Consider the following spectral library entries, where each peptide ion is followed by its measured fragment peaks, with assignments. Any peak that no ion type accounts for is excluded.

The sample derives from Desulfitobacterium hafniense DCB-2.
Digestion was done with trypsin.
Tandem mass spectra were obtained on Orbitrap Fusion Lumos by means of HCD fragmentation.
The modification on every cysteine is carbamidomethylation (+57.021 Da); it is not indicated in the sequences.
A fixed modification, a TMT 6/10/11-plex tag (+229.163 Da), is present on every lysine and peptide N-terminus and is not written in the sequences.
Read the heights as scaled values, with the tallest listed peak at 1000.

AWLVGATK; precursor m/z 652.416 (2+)
159.093(69) "immonium W"
230.172(1000) "cleaved tag"
273.215(106) "a1"
301.210(253) "b1"
376.280(370) "y1"
459.296(51) "a2"
477.328(44) "y2"
487.292(195) "b2"
530.356(51) "y3-18"
600.376(150) "b3"
605.388(208) "y4"
643.411(45) "prec-18(2+)"
671.447(46) "a4"
686.448(51) "y5-18"
699.447(76) "b4"
704.454(80) "y5"
756.466(43) "b5"
817.542(100) "y6"
1003.630(37) "y7"
Match probability: 0.99

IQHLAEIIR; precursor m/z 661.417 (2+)
110.072(192) "immonium H"
158.094(74) "y1-17"
175.121(597) "y1"
185.130(52) "int LA"
201.089(52) "int AE"
223.157(71) "int HL-28"
230.172(1000) "cleaved tag"
251.153(116) "int HL"
266.127(103) "int QH"
271.179(150) "y2-17"
288.206(94) "y2"
314.174(131) "int LAE"
315.262(362) "a1"
343.258(397) "b1"
361.235(305) "b4(2+)"
379.212(144) "int QHL"
396.754(363) "b5(2+)"
401.291(283) "y3"
443.323(84) "a2"
450.250(63) "int QHLA"
451.234(90) "int HLAE"
461.276(762) "b6(2+)"
471.318(579) "b2"
517.819(87) "b7(2+)"
530.335(68) "y4"
580.383(174) "a3"
601.372(212) "y5"
608.378(608) "b3"
652.904(71) "prec-17(2+)"
693.467(53) "a4"
714.457(258) "y6"
721.462(249) "b4"
792.500(185) "b5"
851.517(431) "y7"
893.549(82) "a6"
921.543(510) "b6"
961.566(84) "y8-18"
962.550(149) "y8-17"
979.576(658) "y8"
1006.632(56) "a7"
1034.629(163) "b7"
Match probability: 0.99

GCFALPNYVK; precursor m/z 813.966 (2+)
120.082(29) "immonium F"
136.077(39) "immonium Y"
212.105(185) "int PN"
230.172(505) "cleaved tag"
259.199(36) "a1"
280.114(23) "int CF-28"
287.194(86) "b1"
308.109(19) "int CF"
375.170(174) "int PNY"
376.280(359) "y1"
379.147(46) "int CFA"
419.232(189) "a2"
429.217(24) "b2-18"
447.227(323) "b2"
474.239(41) "int PNYV"
475.349(160) "y2"
566.302(414) "a3"
594.297(486) "b3"
637.339(352) "a4"
638.414(132) "y3"
665.334(1000) "b4"
735.431(23) "y4-17"
750.424(225) "a5"
752.457(76) "y4"
778.419(561) "b5"
832.484(31) "y5-17"
849.511(653) "y5"
961.521(28) "a7"
962.595(84) "y6"
989.516(127) "b7"
1033.634(41) "y7"
1124.585(69) "a8"
1152.580(68) "b8"
1180.703(20) "y8"
1251.649(28) "b9"
Match probability: 0.99

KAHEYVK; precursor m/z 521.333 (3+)
110.072(144) "immonium H"
230.173(968) "cleaved tag"
294.221(221) "b1(2+)"
329.740(259) "b2(2+)"
376.280(765) "y1"
398.271(642) "b3(2+)"
452.764(70) "y5(2+)"
462.793(1000) "b4(2+)"
475.350(507) "y2"
544.326(591) "b5(2+)"
559.441(76) "a1"
587.436(242) "b1"
593.861(261) "b6(2+)"
594.362(263) "b6(2+) isotope"
638.415(836) "y3"
658.474(136) "b2"
749.449(95) "y4-18"
767.459(627) "y4"
795.535(82) "b3"
904.521(237) "y5"
924.579(99) "b4"
975.558(226) "y6"
Match probability: 0.99

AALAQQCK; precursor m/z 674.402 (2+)
157.135(26) "int AL-28"
185.130(33) "int AL"
200.105(30) "int AQ"
230.173(1000) "cleaved tag"
256.168(22) "int ALA"
257.127(22) "int QQ"
273.215(252) "a1"
301.211(480) "b1"
328.165(17) "int AQQ"
344.253(202) "a2"
372.249(700) "b2"
376.280(193) "y1"
457.339(147) "a3"
485.334(551) "b3"
528.377(47) "a4"
536.312(296) "y2"
556.372(381) "b4"
646.362(24) "y3-18"
647.346(90) "y3-17"
656.436(79) "a5"
664.372(226) "y3"
665.889(48) "prec-17(2+)"
684.432(252) "b5"
774.421(31) "y4-18"
775.406(100) "y4-17"
784.496(49) "a6"
792.432(182) "y4"
812.491(122) "b6"
846.442(22) "y5-17"
863.470(272) "y5"
944.529(37) "a7"
972.523(41) "b7"
976.555(131) "y6"
1030.566(18) "y7-17"
1047.592(161) "y7"
Match probability: 0.99

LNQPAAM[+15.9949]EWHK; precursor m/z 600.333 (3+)
110.072(213) "immonium H"
159.093(399) "immonium W"
169.099(41) "int PA"
230.172(435) "cleaved tag"
240.137(45) "int PAA"
249.093(119) "int M[+15.9949]E-28"
257.174(348) "y2(2+)"
277.088(46) "int M[+15.9949]E"
315.263(54) "a1"
324.149(42) "int WH"
341.700(65) "y3-17(2+)"
343.258(127) "b1"
350.214(103) "y3(2+)"
376.280(760) "y1"
405.731(40) "y4-18(2+)"
457.302(253) "b2"
513.340(870) "y2"
557.367(188) "a3"
579.000(41) "prec-64(3+)"
585.362(1000) "b3"
682.414(37) "b4"
699.421(275) "y3"
725.458(91) "a5"
736.427(42) "b5-17"
753.453(303) "b5"
796.496(73) "a6"
810.454(48) "y4-18"
824.491(368) "b6"
828.465(140) "y4"
907.529(112) "b7-64"
911.503(125) "y5-64"
971.527(47) "b7"
982.541(94) "y6-64"
1036.572(197) "b8-64"
1100.571(73) "b8"
1101.573(74) "b8 isotope"
1150.632(62) "y8-64"
1222.652(37) "b9-64"
1223.656(37) "b9-64 isotope"
Match probability: 0.99